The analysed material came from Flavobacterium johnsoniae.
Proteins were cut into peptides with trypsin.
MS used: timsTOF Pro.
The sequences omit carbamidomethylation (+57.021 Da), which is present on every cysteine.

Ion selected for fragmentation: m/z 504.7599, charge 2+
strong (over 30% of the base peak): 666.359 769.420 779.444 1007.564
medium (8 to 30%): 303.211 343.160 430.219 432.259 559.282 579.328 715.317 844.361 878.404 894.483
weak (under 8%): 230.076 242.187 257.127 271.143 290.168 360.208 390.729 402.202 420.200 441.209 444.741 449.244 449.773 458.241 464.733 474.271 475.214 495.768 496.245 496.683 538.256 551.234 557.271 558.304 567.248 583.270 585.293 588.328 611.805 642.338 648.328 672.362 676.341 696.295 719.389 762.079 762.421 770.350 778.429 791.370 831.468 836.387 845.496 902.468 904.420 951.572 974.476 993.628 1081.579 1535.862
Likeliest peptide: NDLSFEKR, 0.99
Modifications: none; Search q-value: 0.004
Fragment ions:
* 230.076 = b2
* 290.168 = y4++
* 303.211 = y2
* 343.160 = b3
* 432.259 = y3
* 496.245 = p-NH3++
* 579.328 = y4
* 666.359 = y5
* 762.421 = y6-NH3
* 779.444 = y6
* 894.483 = y7